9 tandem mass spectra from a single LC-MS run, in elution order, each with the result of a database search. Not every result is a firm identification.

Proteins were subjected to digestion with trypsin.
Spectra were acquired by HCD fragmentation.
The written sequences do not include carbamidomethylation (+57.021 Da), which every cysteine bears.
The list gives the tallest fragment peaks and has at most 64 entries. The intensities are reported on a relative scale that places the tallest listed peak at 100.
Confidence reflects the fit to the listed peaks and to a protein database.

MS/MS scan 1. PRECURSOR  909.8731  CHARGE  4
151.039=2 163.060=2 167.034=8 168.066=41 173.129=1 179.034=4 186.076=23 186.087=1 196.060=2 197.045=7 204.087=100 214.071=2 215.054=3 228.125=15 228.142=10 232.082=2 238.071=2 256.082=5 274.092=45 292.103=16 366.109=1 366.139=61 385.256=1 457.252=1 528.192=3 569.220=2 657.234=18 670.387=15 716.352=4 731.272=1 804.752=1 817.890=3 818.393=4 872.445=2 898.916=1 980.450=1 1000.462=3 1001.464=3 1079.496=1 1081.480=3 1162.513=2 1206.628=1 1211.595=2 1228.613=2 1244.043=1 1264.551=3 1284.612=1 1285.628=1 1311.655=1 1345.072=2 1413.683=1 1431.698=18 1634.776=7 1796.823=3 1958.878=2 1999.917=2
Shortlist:
#1 EN(+2407.85)ISDPTSPLR | 0.90
Mods: an N-glycan of composition HexNAc5Hex5NeuAc2 on N2
Chemical formula: C143H234N22O86
Share of listed intensity explained: 79%
Backbone bonds with an ion: 3 of 10
Fragment annotation:
151.039=2 [?] 163.060=2 [?] 167.034=8 [?] 168.066=41 [oxonium HexNAc-2H2O] 173.129=1 [?] 179.034=4 [?] 186.076=23 [oxonium HexNAc-H2O] 186.087=1 [?] 196.060=2 [?] 197.045=7 [?] 204.087=100 [oxonium HexNAc] 214.071=2 [?] 215.054=3 [?] 228.125=15 [?] 228.142=10 [?] 232.082=2 [?] 238.071=2 [?] 256.082=5 [?] 274.092=45 [oxonium NeuAc-H2O] 292.103=16 [oxonium NeuAc] 366.109=1 [?] 366.139=61 [oxonium HexHexNAc] 385.256=1 [y(3)+] 457.252=1 [?] 528.192=3 [oxonium Hex2HexNAc] 569.220=2 [?] 657.234=18 [oxonium HexHexNAcNeuAc] 670.387=15 [y(6)+] 716.352=4 [Y1++] 731.272=1 [?] 804.752=1 [?] 817.890=3 [Y2++] 818.393=4 [Y2++ isotope] 872.445=2 [y(8)+] 898.916=1 [Y3++] 980.450=1 [?] 1000.462=3 [?] 1001.464=3 [?] 1079.496=1 [?] 1081.480=3 [?] 1162.513=2 [?] 1206.628=1 [?] 1211.595=2 [?] 1228.613=2 [Y0+] 1244.043=1 [?] 1264.551=3 [?] 1284.612=1 [?] 1285.628=1 [?] 1311.655=1 [?] 1345.072=2 [?] 1413.683=1 [?] 1431.698=18 [Y1+] 1634.776=7 [Y2+] 1796.823=3 [Y3+] 1958.878=2 [Y4+] 1999.917=2 [?]

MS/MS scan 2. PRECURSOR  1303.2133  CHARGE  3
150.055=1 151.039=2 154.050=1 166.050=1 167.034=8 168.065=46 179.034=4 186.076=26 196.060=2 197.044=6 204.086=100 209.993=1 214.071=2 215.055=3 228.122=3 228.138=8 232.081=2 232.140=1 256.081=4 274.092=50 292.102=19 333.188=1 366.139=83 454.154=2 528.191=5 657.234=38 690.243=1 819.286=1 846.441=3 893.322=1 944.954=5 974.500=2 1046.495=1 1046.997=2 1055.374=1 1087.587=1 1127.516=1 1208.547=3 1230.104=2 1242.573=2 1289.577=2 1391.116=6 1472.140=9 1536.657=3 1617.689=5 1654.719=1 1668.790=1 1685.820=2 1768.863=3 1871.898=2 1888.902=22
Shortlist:
#1 FNSSYLQGTNQITGR, glycosylated (about 2222 Da of glycan, composition uncertain) | 0.90
Fragment annotation:
150.055=1 [?] 151.039=2 [?] 154.050=1 [?] 166.050=1 [?] 167.034=8 [?] 168.065=46 [oxonium HexNAc-2H2O] 179.034=4 [?] 186.076=26 [oxonium HexNAc-H2O] 196.060=2 [?] 197.044=6 [?] 204.086=100 [oxonium HexNAc] 209.993=1 [?] 214.071=2 [?] 215.055=3 [?] 228.122=3 [?] 228.138=8 [?] 232.081=2 [?] 232.140=1 [y(2)+] 256.081=4 [?] 274.092=50 [oxonium NeuAc-H2O] 292.102=19 [oxonium NeuAc] 333.188=1 [y(3)+] 366.139=83 [oxonium HexHexNAc] 454.154=2 [?] 528.191=5 [oxonium Hex2HexNAc] 657.234=38 [oxonium HexHexNAcNeuAc] 690.243=1 [?] 819.286=1 [?] 846.441=3 [y(8)+] 893.322=1 [?] 944.954=5 [Y1++] 974.500=2 [y(9)+] 1046.495=1 [Y2++] 1046.997=2 [Y2++ isotope] 1055.374=1 [?] 1087.587=1 [y(10)+] 1127.516=1 [Y3++] 1208.547=3 [Y4++] 1230.104=2 [?] 1242.573=2 [?] 1289.577=2 [Y5++] 1391.116=6 [?] 1472.140=9 [?] 1536.657=3 [?] 1617.689=5 [?] 1654.719=1 [?] 1668.790=1 [?] 1685.820=2 [Y0+] 1768.863=3 [?] 1871.898=2 [?] 1888.902=22 [Y1+]

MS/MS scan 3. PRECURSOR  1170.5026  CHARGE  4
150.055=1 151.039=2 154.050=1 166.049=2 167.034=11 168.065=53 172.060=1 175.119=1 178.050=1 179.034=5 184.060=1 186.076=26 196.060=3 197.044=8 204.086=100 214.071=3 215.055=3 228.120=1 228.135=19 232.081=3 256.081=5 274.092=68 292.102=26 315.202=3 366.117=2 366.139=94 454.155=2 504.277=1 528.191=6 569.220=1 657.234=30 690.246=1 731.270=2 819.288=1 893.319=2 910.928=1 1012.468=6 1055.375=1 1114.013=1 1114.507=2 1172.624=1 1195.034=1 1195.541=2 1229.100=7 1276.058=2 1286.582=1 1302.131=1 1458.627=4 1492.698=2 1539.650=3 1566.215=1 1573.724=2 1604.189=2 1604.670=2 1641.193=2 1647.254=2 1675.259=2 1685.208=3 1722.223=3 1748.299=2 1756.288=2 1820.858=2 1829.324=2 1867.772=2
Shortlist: no peptide assigned

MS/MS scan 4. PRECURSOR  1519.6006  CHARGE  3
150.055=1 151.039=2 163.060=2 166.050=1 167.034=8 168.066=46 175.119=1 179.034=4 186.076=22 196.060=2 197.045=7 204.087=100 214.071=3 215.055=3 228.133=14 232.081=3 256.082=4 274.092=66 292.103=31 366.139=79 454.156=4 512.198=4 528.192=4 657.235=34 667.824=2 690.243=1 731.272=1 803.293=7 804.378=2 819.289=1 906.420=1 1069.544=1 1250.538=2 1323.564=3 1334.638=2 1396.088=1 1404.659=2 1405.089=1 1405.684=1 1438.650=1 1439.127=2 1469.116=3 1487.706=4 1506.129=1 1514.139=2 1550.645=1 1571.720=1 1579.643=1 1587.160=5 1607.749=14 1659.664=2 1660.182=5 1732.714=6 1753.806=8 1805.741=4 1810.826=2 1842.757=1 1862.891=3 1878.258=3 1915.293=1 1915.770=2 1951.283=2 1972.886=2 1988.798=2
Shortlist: unassigned

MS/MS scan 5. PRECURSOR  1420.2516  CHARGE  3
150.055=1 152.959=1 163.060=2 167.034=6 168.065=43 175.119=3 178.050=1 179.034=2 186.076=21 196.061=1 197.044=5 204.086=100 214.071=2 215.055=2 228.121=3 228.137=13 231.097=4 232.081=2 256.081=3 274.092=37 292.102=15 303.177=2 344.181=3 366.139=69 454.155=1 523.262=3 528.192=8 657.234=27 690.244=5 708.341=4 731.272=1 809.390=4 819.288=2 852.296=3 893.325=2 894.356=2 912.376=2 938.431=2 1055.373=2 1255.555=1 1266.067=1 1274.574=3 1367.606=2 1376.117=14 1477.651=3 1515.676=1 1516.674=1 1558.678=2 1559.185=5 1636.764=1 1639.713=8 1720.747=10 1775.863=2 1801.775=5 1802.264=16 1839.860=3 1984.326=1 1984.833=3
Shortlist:
#1 TELFSSSCPGGIM(+15.99)LN(+1710.60)ETGQGYQR | 0.90
Mods: oxidation on M13 and an N-glycan of composition HexNAc3Hex5NeuAc1 on N15
Chemical formula: C171H272N34O87S2
Share of listed intensity explained: 80%
Backbone bonds with an ion: 9 of 22
Fragment annotation:
150.055=1 [?] 152.959=1 [?] 163.060=2 [?] 167.034=6 [?] 168.065=43 [oxonium HexNAc-2H2O] 175.119=3 [y(1)+] 178.050=1 [?] 179.034=2 [?] 186.076=21 [oxonium HexNAc-H2O] 196.061=1 [?] 197.044=5 [?] 204.086=100 [oxonium HexNAc] 214.071=2 [?] 215.055=2 [?] 228.121=3 [?] 228.137=13 [?] 231.097=4 [b(2)+] 232.081=2 [?] 256.081=3 [?] 274.092=37 [oxonium NeuAc-H2O] 292.102=15 [oxonium NeuAc] 303.177=2 [y(2)+] 344.181=3 [b(3)+] 366.139=69 [oxonium HexHexNAc] 454.155=1 [?] 523.262=3 [y(4)+] 528.192=8 [oxonium Hex2HexNAc] 657.234=27 [oxonium HexHexNAcNeuAc] 690.244=5 [?] 708.341=4 [y(6)+] 731.272=1 [?] 809.390=4 [y(7)+] 819.288=2 [?] 852.296=3 [?] 893.325=2 [?] 894.356=2 [?] 912.376=2 [b(8)+] 938.431=2 [y(8)+] 1055.373=2 [?] 1255.555=1 [?] 1266.067=1 [?] 1274.574=3 [Y0++] 1367.606=2 [?] 1376.117=14 [Y1++] 1477.651=3 [Y2++] 1515.676=1 [?] 1516.674=1 [?] 1558.678=2 [Y3++] 1559.185=5 [Y3++ isotope] 1636.764=1 [y(15)+] 1639.713=8 [Y4++] 1720.747=10 [Y5++] 1775.863=2 [?] 1801.775=5 [?] 1802.264=16 [?] 1839.860=3 [?] 1984.326=1 [?] 1984.833=3 [?]

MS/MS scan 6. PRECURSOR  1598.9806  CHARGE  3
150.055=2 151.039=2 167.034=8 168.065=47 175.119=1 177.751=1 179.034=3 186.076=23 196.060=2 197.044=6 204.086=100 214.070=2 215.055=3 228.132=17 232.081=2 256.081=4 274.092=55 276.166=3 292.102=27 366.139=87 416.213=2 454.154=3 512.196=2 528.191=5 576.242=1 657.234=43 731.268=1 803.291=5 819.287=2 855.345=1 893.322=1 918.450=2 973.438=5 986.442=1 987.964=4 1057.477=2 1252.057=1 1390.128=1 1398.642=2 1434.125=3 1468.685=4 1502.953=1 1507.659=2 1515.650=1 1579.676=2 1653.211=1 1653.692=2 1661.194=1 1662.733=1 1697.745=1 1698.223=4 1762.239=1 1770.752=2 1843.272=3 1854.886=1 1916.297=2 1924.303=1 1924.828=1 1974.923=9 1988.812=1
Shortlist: no peptide assigned

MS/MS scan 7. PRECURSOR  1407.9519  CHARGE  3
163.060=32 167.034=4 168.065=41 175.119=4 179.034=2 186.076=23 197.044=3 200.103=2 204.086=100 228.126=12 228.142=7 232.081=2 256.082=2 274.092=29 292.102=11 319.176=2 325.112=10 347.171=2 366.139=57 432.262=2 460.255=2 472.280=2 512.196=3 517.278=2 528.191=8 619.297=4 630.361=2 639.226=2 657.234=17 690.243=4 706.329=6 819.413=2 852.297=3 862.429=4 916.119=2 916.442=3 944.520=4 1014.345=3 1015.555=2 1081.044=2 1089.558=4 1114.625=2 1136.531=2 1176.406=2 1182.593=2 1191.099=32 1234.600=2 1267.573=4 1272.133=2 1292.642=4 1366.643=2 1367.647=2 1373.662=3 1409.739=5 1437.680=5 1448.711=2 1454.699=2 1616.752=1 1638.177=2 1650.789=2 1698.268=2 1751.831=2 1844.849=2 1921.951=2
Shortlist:
#1 AGAFLGLTNVAVMNLSGNCLR, glycosylated (about 2044 Da of glycan, composition uncertain) | 0.90
Fragment annotation:
163.060=32 [?] 167.034=4 [?] 168.065=41 [oxonium HexNAc-2H2O] 175.119=4 [y(1)+] 179.034=2 [?] 186.076=23 [oxonium HexNAc-H2O] 197.044=3 [?] 200.103=2 [b(3)+] 204.086=100 [oxonium HexNAc] 228.126=12 [?] 228.142=7 [?] 232.081=2 [?] 256.082=2 [?] 274.092=29 [oxonium NeuAc-H2O] 292.102=11 [oxonium NeuAc] 319.176=2 [a(4)+] 325.112=10 [?] 347.171=2 [b(4)+] 366.139=57 [oxonium HexHexNAc] 432.262=2 [a(5)+] 460.255=2 [b(5)+] 472.280=2 [?] 512.196=3 [oxonium HexHexNAcFuc] 517.278=2 [b(6)+] 528.191=8 [oxonium Hex2HexNAc] 619.297=4 [y(5)+] 630.361=2 [b(7)+] 639.226=2 [?] 657.234=17 [oxonium HexHexNAcNeuAc] 690.243=4 [?] 706.329=6 [y(6)+] 819.413=2 [y(7)+] 852.297=3 [?] 862.429=4 [?] 916.119=2 [Y3+++] 916.442=3 [?] 944.520=4 [b(10)+] 1014.345=3 [?] 1015.555=2 [b(11)+] 1081.044=2 [?] 1089.558=4 [Y0++] 1114.625=2 [b(12)+] 1136.531=2 [?] 1176.406=2 [?] 1182.593=2 [?] 1191.099=32 [Y1++] 1234.600=2 [y(11)+] 1267.573=4 [?] 1272.133=2 [?] 1292.642=4 [Y2++] 1366.643=2 [?] 1367.647=2 [?] 1373.662=3 [Y3++] 1409.739=5 [?] 1437.680=5 [?] 1448.711=2 [?] 1454.699=2 [Y4++] 1616.752=1 [?] 1638.177=2 [?] 1650.789=2 [?] 1698.268=2 [?] 1751.831=2 [?] 1844.849=2 [?] 1921.951=2 [?]

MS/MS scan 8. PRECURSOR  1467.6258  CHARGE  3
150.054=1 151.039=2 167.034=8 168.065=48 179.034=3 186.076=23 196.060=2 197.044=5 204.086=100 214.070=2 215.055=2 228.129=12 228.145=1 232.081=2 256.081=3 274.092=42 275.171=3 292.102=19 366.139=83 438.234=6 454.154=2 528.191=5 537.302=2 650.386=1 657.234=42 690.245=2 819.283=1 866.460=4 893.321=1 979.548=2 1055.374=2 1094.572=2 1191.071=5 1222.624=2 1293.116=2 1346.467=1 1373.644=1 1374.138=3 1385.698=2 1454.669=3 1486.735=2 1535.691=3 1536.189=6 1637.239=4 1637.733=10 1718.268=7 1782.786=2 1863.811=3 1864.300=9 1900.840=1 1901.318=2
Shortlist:
#1 SLTFNETYQDISELVYGAK plus an N-glycan near 2223 Da; its composition is open | 0.90
Fragment annotation:
150.054=1 [?] 151.039=2 [?] 167.034=8 [?] 168.065=48 [oxonium HexNAc-2H2O] 179.034=3 [?] 186.076=23 [oxonium HexNAc-H2O] 196.060=2 [?] 197.044=5 [?] 204.086=100 [oxonium HexNAc] 214.070=2 [?] 215.055=2 [?] 228.129=12 [?] 228.145=1 [?] 232.081=2 [?] 256.081=3 [?] 274.092=42 [?] 275.171=3 [y(3)+] 292.102=19 [?] 366.139=83 [oxonium HexHexNAc] 438.234=6 [y(4)+] 454.154=2 [?] 528.191=5 [oxonium Hex2HexNAc] 537.302=2 [y(5)+] 650.386=1 [y(6)+] 657.234=42 [?] 690.245=2 [?] 819.283=1 [?] 866.460=4 [y(8)+] 893.321=1 [?] 979.548=2 [y(9)+] 1055.374=2 [?] 1094.572=2 [y(10)+] 1191.071=5 [Y1++] 1222.624=2 [y(11)+] 1293.116=2 [?] 1346.467=1 [?] 1373.644=1 [Y3++] 1374.138=3 [Y3++ isotope] 1385.698=2 [y(12)+] 1454.669=3 [Y4++] 1486.735=2 [y(13)+] 1535.691=3 [Y5++] 1536.189=6 [Y5++ isotope] 1637.239=4 [?] 1637.733=10 [?] 1718.268=7 [?] 1782.786=2 [?] 1863.811=3 [?] 1864.300=9 [?] 1900.840=1 [?] 1901.318=2 [?]

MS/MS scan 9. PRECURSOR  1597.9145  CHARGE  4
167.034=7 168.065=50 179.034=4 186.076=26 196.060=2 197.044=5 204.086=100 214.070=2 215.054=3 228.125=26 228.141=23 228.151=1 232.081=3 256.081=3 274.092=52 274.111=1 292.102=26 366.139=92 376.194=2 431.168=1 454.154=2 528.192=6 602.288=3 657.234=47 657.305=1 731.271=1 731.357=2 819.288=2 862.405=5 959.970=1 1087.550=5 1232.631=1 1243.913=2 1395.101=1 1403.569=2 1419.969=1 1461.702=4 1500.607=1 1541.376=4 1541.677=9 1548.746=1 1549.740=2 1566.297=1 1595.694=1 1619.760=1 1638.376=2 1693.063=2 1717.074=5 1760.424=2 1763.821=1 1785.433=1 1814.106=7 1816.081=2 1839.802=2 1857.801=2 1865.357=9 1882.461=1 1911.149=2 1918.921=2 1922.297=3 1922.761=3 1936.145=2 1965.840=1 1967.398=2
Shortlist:
#1 NCGVN(+2861.00)CSGDVFTALIGEIASPNYPKPYPENSR selected as M+1 | 0.90
Mods: an N-glycan of composition HexNAc5Hex6NeuAc3 on N5
Chemical formula: C261H408N50O130S2
Share of listed intensity explained: 75%
Backbone bonds with an ion: 10 of 31
Fragment annotation:
167.034=7 [?] 168.065=50 [oxonium HexNAc-2H2O] 179.034=4 [?] 186.076=26 [oxonium HexNAc-H2O] 196.060=2 [?] 197.044=5 [?] 204.086=100 [oxonium HexNAc] 214.070=2 [?] 215.054=3 [?] 228.125=26 [?] 228.141=23 [?] 228.151=1 [?] 232.081=3 [?] 256.081=3 [?] 274.092=52 [oxonium NeuAc-H2O] 274.111=1 [?] 292.102=26 [oxonium NeuAc] 366.139=92 [oxonium HexHexNAc] 376.194=2 [y(3)+] 431.168=1 [b(4)+] 454.154=2 [?] 528.192=6 [oxonium Hex2HexNAc] 602.288=3 [y(5)+] 657.234=47 [oxonium HexHexNAcNeuAc] 657.305=1 [?] 731.271=1 [?] 731.357=2 [y(12)++] 819.288=2 [?] 862.405=5 [y(7)+] 959.970=1 [y(17)++] 1087.550=5 [y(9)+] 1232.631=1 [y(22)++] 1243.913=2 [Y1+++] 1395.101=1 [?] 1403.569=2 [?] 1419.969=1 [?] 1461.702=4 [y(12)+] 1500.607=1 [?] 1541.376=4 [?] 1541.677=9 [?] 1548.746=1 [y(13)+] 1549.740=2 [y(13)+ isotope] 1566.297=1 [?] 1595.694=1 [?] 1619.760=1 [y(14)+] 1638.376=2 [?] 1693.063=2 [?] 1717.074=5 [?] 1760.424=2 [?] 1763.821=1 [Y0++] 1785.433=1 [?] 1814.106=7 [?] 1816.081=2 [?] 1839.802=2 [?] 1857.801=2 [?] 1865.357=9 [Y1++] 1882.461=1 [?] 1911.149=2 [?] 1918.921=2 [y(17)+] 1922.297=3 [?] 1922.761=3 [?] 1936.145=2 [?] 1965.840=1 [?] 1967.398=2 [?]